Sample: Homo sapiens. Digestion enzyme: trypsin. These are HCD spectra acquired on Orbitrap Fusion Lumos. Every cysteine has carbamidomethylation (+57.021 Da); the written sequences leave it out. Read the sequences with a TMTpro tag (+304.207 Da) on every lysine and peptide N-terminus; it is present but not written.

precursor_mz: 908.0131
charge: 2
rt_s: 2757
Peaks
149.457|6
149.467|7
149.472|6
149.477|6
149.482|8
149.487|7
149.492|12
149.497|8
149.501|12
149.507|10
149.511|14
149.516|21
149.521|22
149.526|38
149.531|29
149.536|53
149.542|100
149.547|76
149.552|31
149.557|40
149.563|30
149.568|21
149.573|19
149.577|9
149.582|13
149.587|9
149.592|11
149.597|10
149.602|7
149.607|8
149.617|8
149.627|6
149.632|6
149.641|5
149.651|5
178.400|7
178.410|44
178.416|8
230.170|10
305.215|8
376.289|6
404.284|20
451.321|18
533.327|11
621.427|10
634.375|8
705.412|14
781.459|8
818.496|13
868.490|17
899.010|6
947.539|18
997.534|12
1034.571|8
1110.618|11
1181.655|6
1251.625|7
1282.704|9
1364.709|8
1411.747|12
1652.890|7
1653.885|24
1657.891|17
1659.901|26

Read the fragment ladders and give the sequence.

Precursor neutral mass is 1814.012 Da (m/z 908.0131, charge state 2+).

The y-ion series, read from the C-terminus, with a start of 19.018 (water plus a proton):
y1 451.321: +432.303 = K(+304.21)
y3 621.427: +170.106 = a gap (could be A + V, or G + L/I, in either order)
y4 781.459: +160.032 = C(+57.02)
y5 868.490: +87.031 = S
y6 997.534: +129.044 = E
y7 1110.618: +113.084 = L/I
y8 1181.655: +71.037 = A
y9 1282.704: +101.049 = T
y10 1411.747: +129.043 = E
Remaining mass between the last y ion and MH+: 403.27 = V with the terminal +304.21

Start at 1.007 (a proton) and follow the b series from the N-terminus:
b1 404.284: +403.277 = V with the terminal +304.21
b2 533.327: +129.043 = E
b3 634.375: +101.048 = T
b4 705.412: +71.037 = A
b5 818.496: +113.084 = L/I
b6 947.539: +129.043 = E
b7 1034.571: +87.032 = S
b9 1251.625: +217.054 = a gap (could be C(+57.02) + G, in either order)
b10 1364.709: +113.084 = L/I
Step from the final b ion to the whole peptide (MH+ - H2O): 432.30 = K(+304.21)

From b 1251.625, y 621.427 and the neutral mass: 57.03 = G

The match is VETALESCGLK (calculated mass 1814.010 Da). These steps cannot tell L from I.

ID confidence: 0.99
Fragment assignments: 305.22 is whole tag; 376.29 is a1; 404.28 is b1; 451.32 is y1; 533.33 is b2; 621.43 is y3; 634.38 is b3; 705.41 is b4; 781.46 is y4; 818.50 is b5; 868.49 is y5; 899.01 is prec-H2O++; 947.54 is b6; 997.53 is y6; 1034.57 is b7; 1110.62 is y7; 1181.66 is y8; 1251.63 is b9; 1282.70 is y9; 1364.71 is b10; 1411.75 is y10